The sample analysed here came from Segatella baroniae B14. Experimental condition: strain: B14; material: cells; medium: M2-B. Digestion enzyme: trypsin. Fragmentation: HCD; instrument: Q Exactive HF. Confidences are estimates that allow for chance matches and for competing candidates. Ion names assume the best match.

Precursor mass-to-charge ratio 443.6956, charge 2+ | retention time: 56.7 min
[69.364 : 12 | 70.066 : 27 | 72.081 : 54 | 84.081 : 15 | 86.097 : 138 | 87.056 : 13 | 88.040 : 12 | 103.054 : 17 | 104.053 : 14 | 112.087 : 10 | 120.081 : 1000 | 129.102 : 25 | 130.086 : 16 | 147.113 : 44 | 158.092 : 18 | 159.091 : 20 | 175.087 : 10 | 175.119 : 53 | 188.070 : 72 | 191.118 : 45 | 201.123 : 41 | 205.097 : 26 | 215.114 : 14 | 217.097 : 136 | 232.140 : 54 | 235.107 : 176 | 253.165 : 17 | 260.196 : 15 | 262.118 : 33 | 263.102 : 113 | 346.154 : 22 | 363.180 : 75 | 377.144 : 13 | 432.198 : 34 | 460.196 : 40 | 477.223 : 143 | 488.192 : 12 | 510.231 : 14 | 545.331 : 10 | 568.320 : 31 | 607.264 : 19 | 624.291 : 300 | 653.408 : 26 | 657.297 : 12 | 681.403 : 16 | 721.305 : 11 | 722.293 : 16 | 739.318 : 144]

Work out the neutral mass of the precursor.
It comes to 885.377 Da, via (m/z − 1.00728) × 2.

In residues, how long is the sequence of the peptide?
A total of 7 residues.

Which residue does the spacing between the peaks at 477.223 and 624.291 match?
Spacing 147.068 -> phenylalanine (F), residue mass 147.068.

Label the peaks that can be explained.
y1: 175.119
y2: 232.140
y3: 363.180
y4: 477.223
y5: 624.291
y6: 739.318
b2: 263.102
y1-NH3: 158.092
y2-NH3: 215.114
y3-NH3: 346.154
y4-NH3: 460.196
y5-NH3: 607.264
y6-H2O: 721.305
y6-NH3: 722.293
a2: 235.107
FN internal: 262.118
DFN internal: 377.144
N immonium: 87.056
D immonium: 88.040
M immonium: 104.053
R-NH3 immonium: 112.087
F immonium: 120.081

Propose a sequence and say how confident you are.
FDFNMGR - secure

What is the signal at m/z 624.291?
The signal at m/z 624.291 is annotated y5: the last 5 residues (FNMGR), charge 1+.

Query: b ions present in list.
b2.

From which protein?
DUF6850 domain-containing protein (PBR_2885, D8DTC9), residues 102 to 108.

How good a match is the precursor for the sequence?
The calculated value is m/z 443.6974, and the resulting error is -4.1 ppm.